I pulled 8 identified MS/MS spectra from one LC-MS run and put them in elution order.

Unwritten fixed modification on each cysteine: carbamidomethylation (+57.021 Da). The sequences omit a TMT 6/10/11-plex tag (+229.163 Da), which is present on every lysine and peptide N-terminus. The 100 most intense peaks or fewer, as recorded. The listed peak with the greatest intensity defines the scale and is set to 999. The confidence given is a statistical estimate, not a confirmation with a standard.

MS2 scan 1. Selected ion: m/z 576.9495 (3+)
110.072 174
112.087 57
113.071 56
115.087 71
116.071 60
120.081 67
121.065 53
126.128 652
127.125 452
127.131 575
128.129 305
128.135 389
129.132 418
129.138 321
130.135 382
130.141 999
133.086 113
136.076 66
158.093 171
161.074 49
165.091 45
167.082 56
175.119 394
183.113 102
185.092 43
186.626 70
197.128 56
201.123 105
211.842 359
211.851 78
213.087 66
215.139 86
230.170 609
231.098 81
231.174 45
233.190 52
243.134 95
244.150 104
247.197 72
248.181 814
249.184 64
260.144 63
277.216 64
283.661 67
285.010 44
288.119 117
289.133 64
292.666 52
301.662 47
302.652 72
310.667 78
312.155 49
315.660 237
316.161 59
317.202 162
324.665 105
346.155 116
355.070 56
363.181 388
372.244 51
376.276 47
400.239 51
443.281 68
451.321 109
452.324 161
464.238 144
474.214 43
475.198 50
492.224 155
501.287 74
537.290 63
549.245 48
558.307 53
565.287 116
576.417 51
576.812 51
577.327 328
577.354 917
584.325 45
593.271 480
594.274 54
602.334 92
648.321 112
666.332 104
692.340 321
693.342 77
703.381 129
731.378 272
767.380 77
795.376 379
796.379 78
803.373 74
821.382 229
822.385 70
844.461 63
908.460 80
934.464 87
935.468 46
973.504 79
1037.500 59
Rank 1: SM(+15.99)TTELEVTEGMR
Est. probability: 99%
Other contenders: nothing close
Molecular formula: C67[13C]4H122N17[15N]O27S2
Bonds covered: 11 of 12
Fragment matches: imm(R-NH3) 112.087, reporter 126.128, reporter 127.125, reporter 127.131, reporter 128.129, reporter 128.135, reporter 129.132, reporter 129.138, reporter 130.135, reporter 130.141, y1-NH3 158.093, y1 175.119, whole tag 230.170, whole tag iso1 231.174, TEG internal 288.119, y2-NH3 289.133, b1 317.202, y3-NH3 346.155, y3 363.181, b2-CH4SO 400.239, b2 464.238, y4-H2O 474.214, y4-NH3 475.198, y4 492.224, b3-CH4SO 501.287, a3 537.290, b3 565.287, y5 593.271, y5 iso1 594.274, b4-CH4SO 602.334, b4-H2O 648.321, b4 666.332, y6 692.340, y6 iso1 693.342, b5-CH4SO 731.378, a5 767.380, b5 795.376, b5 iso1 796.379, y7-H2O 803.373, y7 821.382, y7 iso1 822.385, b6-CH4SO 844.461, b6 908.460, y8 934.464, y8 iso1 935.468, b7-CH4SO 973.504, b7 1037.500

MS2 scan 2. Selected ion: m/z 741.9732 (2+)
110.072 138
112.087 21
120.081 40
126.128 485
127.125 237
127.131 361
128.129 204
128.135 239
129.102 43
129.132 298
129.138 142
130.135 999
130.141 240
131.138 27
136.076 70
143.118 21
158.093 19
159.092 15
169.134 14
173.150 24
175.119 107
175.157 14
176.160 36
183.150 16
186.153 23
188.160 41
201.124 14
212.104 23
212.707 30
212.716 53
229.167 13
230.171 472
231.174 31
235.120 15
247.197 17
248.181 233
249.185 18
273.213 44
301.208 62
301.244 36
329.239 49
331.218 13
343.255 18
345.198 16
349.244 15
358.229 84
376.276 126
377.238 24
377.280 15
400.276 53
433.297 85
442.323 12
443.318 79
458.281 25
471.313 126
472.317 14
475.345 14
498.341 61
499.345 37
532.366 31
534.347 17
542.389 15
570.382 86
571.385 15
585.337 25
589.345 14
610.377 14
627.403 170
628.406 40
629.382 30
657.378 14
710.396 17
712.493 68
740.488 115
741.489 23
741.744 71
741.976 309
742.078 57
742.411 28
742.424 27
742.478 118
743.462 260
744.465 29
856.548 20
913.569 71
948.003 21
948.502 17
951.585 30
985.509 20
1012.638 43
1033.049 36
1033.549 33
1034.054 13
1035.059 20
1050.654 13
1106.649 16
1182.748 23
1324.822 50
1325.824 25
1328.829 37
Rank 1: AGIVGLPNVGK
Est. probability: 98%
Other contenders: nothing close
Molecular formula: C62[13C]8H121N15[15N]2O17
Bonds covered: 8 of 10
Fragment matches: reporter 126.128, reporter 127.125, reporter 127.131, reporter 128.129, reporter 128.135, reporter 129.132, reporter 129.138, reporter 130.135, reporter 130.141, reporter 131.138, whole tag 230.171, whole tag iso1 231.174, a1 273.213, b1 301.208, b2 358.229, y1 376.276, y1 iso1 377.280, y2 433.297, a3 443.318, b3 471.313, b3 iso1 472.317, y3 532.366, a4 542.389, b4 570.382, b4 iso1 571.385, b5 627.403, b5 iso1 628.406, y4-NH3 629.382, p++ 741.976, y6 856.548, y7 913.569, b8 951.585, y8 1012.638, b9 1050.654, y10 1182.748

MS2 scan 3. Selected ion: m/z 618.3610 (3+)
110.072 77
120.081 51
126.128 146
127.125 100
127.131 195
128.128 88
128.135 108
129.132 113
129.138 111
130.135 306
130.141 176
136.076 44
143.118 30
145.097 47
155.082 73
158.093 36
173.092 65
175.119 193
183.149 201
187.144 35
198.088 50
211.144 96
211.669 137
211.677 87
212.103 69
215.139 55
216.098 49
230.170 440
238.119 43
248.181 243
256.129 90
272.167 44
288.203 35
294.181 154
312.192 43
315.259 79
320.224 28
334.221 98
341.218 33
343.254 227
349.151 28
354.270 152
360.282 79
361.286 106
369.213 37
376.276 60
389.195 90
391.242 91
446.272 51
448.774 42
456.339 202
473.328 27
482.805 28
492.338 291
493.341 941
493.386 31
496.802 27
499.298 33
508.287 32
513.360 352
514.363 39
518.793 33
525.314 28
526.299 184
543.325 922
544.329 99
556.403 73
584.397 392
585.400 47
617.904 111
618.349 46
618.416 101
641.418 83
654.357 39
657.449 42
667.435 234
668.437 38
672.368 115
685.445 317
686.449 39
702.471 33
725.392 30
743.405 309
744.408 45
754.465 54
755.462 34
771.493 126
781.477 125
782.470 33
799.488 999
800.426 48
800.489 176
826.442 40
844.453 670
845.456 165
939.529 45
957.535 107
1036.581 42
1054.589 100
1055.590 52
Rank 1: LIGATNPLTAEPGTIR
Est. probability: 99%
Other contenders: nothing close
Molecular formula: C79[13C]4H142N21[15N]O25
Bonds covered: 14 of 15
Fragment matches: reporter 126.128, reporter 127.125, reporter 127.131, reporter 128.128, reporter 128.135, reporter 129.132, reporter 129.138, reporter 130.135, reporter 130.141, AT-CO internal 145.097, PG internal 155.082, y1-NH3 158.093, AT internal 173.092, y1 175.119, PL-CO internal 183.149, LT-CO internal 187.144, TN-H2O internal 198.088, PL internal 211.144, NP internal 212.103, LT internal 215.139, TN internal 216.098, whole tag 230.170, PGT-H2O internal 238.119, PGT internal 256.129, y5++ 272.167, y2 288.203, PLT-H2O internal 294.181, PLT internal 312.192, a1 315.259, b1 343.254, PGTI internal 369.213, y4 446.272, b2 456.339, b3 513.360, b3 iso1 514.363, y10-H2O++ 518.793, y5-H2O 525.314, y5-NH3 526.299, y5 543.325, y5 iso1 544.329, a4 556.403, b4 584.397, b4 iso1 585.400, y6-H2O 654.357, a5 657.449, b5-H2O 667.435, b5-H2O iso1 668.437, y6 672.368, b5 685.445, b5 iso1 686.449, y7-H2O 725.392, y7 743.405, y7 iso1 744.408, a6 771.493, b6-H2O 781.477, b6 799.488, b6 iso1 800.489, y8-H2O 826.442, y8 844.453, y8 iso1 845.456, y9-H2O 939.529, y9 957.535, y10-H2O 1036.581, y10 1054.589, y10 iso1 1055.590

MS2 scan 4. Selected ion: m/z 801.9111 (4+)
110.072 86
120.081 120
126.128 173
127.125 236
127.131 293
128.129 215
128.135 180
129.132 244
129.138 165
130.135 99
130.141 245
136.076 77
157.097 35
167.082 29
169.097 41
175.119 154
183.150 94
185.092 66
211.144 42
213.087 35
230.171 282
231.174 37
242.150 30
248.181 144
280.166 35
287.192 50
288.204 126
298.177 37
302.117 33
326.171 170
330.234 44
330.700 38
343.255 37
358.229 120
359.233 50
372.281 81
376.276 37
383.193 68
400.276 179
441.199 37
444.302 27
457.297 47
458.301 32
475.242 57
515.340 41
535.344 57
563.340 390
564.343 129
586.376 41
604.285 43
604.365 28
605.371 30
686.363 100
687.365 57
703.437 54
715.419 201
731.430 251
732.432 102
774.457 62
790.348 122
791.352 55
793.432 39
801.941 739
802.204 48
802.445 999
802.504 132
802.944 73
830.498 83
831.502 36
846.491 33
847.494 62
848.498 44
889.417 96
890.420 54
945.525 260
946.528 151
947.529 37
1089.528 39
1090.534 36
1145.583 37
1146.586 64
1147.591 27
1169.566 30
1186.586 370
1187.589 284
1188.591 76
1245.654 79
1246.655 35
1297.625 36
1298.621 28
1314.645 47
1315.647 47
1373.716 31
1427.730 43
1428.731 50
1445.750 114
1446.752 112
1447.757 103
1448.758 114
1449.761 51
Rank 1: GIYPAVDPLDSTSTMLQPSIVGEEHYR
Est. probability: 99%
Other contenders: nothing close
Molecular formula: C139[13C]4H223N34[15N]O46S
Bonds covered: 15 of 26
Fragment matches: imm(H) 110.072, reporter 126.128, reporter 127.125, reporter 127.131, reporter 128.129, reporter 128.135, reporter 129.132, reporter 129.138, reporter 130.135, reporter 130.141, imm(Y) 136.076, VG internal 157.097, PS-H2O internal 167.082, PA internal 169.097, y1 175.119, PL-CO internal 183.150, PS internal 185.092, PL internal 211.144, DP internal 213.087, whole tag 230.171, whole tag iso1 231.174, LQ internal 242.150, PSI-H2O internal 280.166, b1 287.192, PSI internal 298.177, DPL internal 326.171, a2 372.281, PAVD internal 383.193, b2 400.276, DPLD internal 441.199, y3 475.242, a3 535.344, b3 563.340, b3 iso1 564.343, y4 604.285, a5 703.437, b5 731.430, b5 iso1 732.432, y6 790.348, y6 iso1 791.352, a6 802.504, b6 830.498, b6 iso1 831.502, y7 889.417, y7 iso1 890.420, b7 945.525, b7 iso1 946.528, b7 iso2 947.529, y9 1089.528, y9 iso1 1090.534, y10-NH3 1169.566, y10 1186.586, y10 iso1 1187.589, y10 iso2 1188.591, y11-NH3 1297.625, y11-NH3 iso1 1298.621, y11 1314.645, y11 iso1 1315.647, y12 1427.730, y12 iso1 1428.731

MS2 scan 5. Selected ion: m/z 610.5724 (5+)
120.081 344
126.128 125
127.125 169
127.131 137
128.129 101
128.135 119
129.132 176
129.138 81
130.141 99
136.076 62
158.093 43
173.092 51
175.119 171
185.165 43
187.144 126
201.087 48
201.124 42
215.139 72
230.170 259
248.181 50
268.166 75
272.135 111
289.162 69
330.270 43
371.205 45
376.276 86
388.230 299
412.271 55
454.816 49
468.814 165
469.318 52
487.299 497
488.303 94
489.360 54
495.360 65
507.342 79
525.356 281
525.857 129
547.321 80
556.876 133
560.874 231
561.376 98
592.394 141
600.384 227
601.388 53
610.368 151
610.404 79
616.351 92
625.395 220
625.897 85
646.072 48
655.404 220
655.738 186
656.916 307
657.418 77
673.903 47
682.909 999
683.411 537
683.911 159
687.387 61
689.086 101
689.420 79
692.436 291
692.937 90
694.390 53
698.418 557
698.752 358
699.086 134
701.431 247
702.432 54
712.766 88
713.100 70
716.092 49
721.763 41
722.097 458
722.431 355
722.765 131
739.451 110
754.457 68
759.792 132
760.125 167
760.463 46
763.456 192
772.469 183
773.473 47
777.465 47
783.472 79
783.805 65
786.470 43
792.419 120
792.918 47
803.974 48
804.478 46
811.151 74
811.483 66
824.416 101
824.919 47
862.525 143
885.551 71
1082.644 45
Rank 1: AGRPLVIIAEDIEKEALATLVVNR
Est. probability: 99%
Other contenders: nothing close
Molecular formula: C131[13C]8H240N34[15N]2O39
Bonds covered: 18 of 23
Fragment matches: reporter 126.128, reporter 127.125, reporter 127.131, reporter 128.129, reporter 128.135, reporter 129.132, reporter 129.138, reporter 130.141, y1-NH3 158.093, AT internal 173.092, y1 175.119, TL-CO internal 187.144, AE internal 201.087, TL internal 215.139, whole tag 230.170, y2-NH3 272.135, y2 289.162, y3-NH3 371.205, y3 388.230, b6++ 412.271, b7++ 468.814, b7++ iso1 469.318, y4 487.299, y4 iso1 488.303, b8++ 525.356, b8++ iso1 525.857, b9++ 560.874, b9++ iso1 561.376, y5 600.384, y5 iso1 601.388, EKE internal 616.351, b10++ 625.395, b10++ iso1 625.897, b14+++ 655.404, b14+++ iso1 655.738, b11-H2O++ 673.903, b11++ 682.909, b11++ iso1 683.411, b11++ iso2 683.911, EKEA internal 687.387, b15+++ 698.418, b15+++ iso1 698.752, b15+++ iso2 699.086, y6 701.431, y6 iso1 702.432, b16+++ 722.097, b16+++ iso1 722.431, b16+++ iso2 722.765, b12++ 739.451, y7-H2O 754.457, b17+++ 759.792, b17+++ iso1 760.125, b17+++ iso2 760.463, y7 772.469, y7 iso1 773.473, y12-H2O++ 777.465, b18+++ 783.472, b18+++ iso1 783.805, y12++ 786.470, b13++ 803.974, b13++ iso1 804.478, y8 885.551, b16++ 1082.644

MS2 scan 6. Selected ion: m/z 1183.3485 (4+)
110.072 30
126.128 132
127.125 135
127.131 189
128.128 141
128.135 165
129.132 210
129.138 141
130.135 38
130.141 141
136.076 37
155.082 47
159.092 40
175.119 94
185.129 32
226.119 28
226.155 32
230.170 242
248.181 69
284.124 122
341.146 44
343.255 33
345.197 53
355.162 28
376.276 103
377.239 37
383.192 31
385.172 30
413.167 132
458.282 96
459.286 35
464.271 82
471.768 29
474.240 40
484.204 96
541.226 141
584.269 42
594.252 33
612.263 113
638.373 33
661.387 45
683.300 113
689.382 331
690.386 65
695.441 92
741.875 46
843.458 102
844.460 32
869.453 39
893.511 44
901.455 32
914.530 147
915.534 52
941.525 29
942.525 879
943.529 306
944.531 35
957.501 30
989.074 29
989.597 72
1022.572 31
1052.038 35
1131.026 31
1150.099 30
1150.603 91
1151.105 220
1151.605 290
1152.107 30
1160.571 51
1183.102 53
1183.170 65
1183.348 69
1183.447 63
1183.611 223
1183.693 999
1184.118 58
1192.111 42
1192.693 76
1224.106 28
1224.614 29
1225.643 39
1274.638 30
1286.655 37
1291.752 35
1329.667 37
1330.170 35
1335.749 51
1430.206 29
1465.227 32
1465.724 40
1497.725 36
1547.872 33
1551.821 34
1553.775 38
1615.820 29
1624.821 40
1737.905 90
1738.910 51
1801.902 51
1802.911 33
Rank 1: FSPQPGVPADEAGAAIAAESSTGTWTTVWTDLLTDM(+15.99)DRYK
Est. probability: 99%
Other contenders: nothing close
Molecular formula: C204[13C]8H323N49[15N]2O69S
Bonds covered: 18 of 39
Fragment matches: reporter 126.128, reporter 127.125, reporter 127.131, reporter 128.128, reporter 128.135, reporter 129.132, reporter 129.138, reporter 130.135, reporter 130.141, imm(Y) 136.076, imm(W) 159.092, whole tag 230.170, PAD internal 284.124, y1 376.276, b1 377.239, VPAD internal 383.192, PADE internal 413.167, b2 464.271, PADEA internal 484.204, PADEAG internal 541.226, a4 661.387, b4 689.382, b4 iso1 690.386, y3 695.441, b6 843.458, b6 iso1 844.460, y12-CH4SO++ 869.453, y5-CH4SO 893.511, y12++ 901.455, a7 914.530, a7 iso1 915.534, b7 942.525, b7 iso1 943.529, b7 iso2 944.531, y5 957.501, y15++ 1052.038, p++++ 1183.348, y18-CH4SO++ 1192.111, y18++ 1224.106, y18++ iso1 1224.614, b10 1225.643, y19++ 1274.638, y8 1286.655, y9-CH4SO 1335.749, y11-CH4SO 1551.821, b14 1553.775, y11 1615.820, b15 1624.821, b16 1737.905, b16 iso1 1738.910, y12 1801.902, y12 iso1 1802.911

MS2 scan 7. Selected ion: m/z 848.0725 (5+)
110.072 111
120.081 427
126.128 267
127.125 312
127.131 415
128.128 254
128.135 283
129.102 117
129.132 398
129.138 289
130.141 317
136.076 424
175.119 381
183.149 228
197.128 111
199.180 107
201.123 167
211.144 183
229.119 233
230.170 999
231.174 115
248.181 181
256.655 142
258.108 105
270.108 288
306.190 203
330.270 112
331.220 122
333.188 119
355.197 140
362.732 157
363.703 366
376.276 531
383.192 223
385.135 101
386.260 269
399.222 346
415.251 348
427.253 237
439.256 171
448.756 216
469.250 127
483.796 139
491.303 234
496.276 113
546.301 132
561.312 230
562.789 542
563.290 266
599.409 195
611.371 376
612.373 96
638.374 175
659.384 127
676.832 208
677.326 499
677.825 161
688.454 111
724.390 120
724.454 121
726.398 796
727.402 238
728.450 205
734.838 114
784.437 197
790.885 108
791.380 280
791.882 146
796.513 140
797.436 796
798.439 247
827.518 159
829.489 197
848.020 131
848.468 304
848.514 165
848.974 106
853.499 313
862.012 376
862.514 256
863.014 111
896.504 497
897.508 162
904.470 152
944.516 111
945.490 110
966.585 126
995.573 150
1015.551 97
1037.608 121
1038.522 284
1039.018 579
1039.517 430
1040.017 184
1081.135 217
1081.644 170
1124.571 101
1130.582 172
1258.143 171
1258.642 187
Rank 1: AGGPVDAVVEQLKPLLDPGDLIIDGGNSLFTDTERR
Est. probability: 90%
Other contenders: nothing close
Molecular formula: C181[13C]8H309N47[15N]2O60
Bonds covered: 14 of 35
Fragment matches: imm(F) 120.081, reporter 126.128, reporter 127.125, reporter 127.131, reporter 128.128, reporter 128.135, reporter 129.132, reporter 129.138, reporter 130.141, y1 175.119, whole tag 230.170, whole tag iso1 231.174, DPG internal 270.108, y2 331.220, PVDA internal 383.192, DPGD internal 385.135, AVVE internal 399.222, b3 415.251, PLLD internal 439.256, PGDLI internal 496.276, y4 561.312, y9++ 562.789, y9++ iso1 563.290, QLK internal 599.409, b5 611.371, b5 iso1 612.373, y12++ 676.832, b6 726.398, b6 iso1 727.402, EQLK internal 728.450, y14++ 790.885, b7 797.436, b7 iso1 798.439, b13-NH3++ 853.499, b13++ 862.012, b13++ iso1 862.514, b13++ iso2 863.014, b8 896.504, b8 iso1 897.508, b9 995.573, y19++ 1038.522, y19++ iso1 1039.018, y19++ iso2 1039.517, y19++ iso3 1040.017, b17++ 1081.135, b17++ iso1 1081.644, y9 1124.571

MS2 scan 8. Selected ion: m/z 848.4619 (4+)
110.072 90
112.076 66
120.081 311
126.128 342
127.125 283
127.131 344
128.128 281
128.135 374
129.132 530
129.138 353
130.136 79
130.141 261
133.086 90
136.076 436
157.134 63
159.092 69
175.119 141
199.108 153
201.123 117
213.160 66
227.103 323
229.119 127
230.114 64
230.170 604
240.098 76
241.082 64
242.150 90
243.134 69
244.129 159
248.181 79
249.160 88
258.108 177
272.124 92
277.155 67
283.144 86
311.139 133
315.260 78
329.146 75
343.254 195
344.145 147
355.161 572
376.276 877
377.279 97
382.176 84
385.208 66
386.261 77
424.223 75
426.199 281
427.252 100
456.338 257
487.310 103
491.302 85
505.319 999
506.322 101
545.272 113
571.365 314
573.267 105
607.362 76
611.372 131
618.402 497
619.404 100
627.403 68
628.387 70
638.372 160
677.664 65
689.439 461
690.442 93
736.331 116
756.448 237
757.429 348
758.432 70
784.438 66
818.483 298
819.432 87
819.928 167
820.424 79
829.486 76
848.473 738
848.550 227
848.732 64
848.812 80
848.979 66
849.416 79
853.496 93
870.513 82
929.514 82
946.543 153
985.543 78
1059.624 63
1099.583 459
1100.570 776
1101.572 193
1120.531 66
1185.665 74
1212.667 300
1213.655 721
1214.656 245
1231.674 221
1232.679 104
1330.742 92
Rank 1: ILNGELDDLPEQAFYLVGDIQEAIEK
Est. probability: 99%
Other contenders: nothing close
Molecular formula: C148[13C]8H246N32[15N]2O49
Bonds covered: 15 of 25
Fragment matches: imm(F) 120.081, reporter 126.128, reporter 127.125, reporter 127.131, reporter 128.128, reporter 128.135, reporter 129.132, reporter 129.138, reporter 130.136, reporter 130.141, imm(Y) 136.076, PE-CO internal 199.108, LD-CO internal 201.123, LV internal 213.160, PE internal 227.103, LD internal 229.119, EQ-CO internal 230.114, whole tag 230.170, EQ-H2O internal 240.098, IQ internal 242.150, EL internal 243.134, YL-CO internal 249.160, EQ internal 258.108, VGD internal 272.124, YL internal 277.155, FY-CO internal 283.144, FY internal 311.139, a1 315.260, EQA internal 329.146, b1 343.254, LDD internal 344.145, PEQ internal 355.161, y1 376.276, y1 iso1 377.279, AFY internal 382.176, LVGD internal 385.208, FYL internal 424.223, PEQA internal 426.199, b2 456.338, y2-H2O 487.310, y2 505.319, y2 iso1 506.322, PEQAF internal 573.267, y3 618.402, y3 iso1 619.404, b4 627.403, y4 689.439, y4 iso1 690.442, PEQAFY internal 736.331, b5 756.448, y5 818.483, y6-NH3 929.514, y6 946.543, y7 1059.624, b8 1099.583, b9 1212.667, y9-H2O 1213.655, y9-H2O iso1 1214.656, y9 1231.674, y9 iso1 1232.679, y10 1330.742

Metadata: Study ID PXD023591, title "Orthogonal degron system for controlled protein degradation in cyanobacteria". The sample originates from Synechococcus elongatus PCC 7942 = FACHB-805. Conditions of this sample: strain: PCC 7942; method: TMT labelling, nanoLC-MS/MS Q Exactive HF-X, HCD DDA; mixed conditions: uninduced, 2 h induced, 4 h induced degron system (3 replicates each). Protease: trypsin.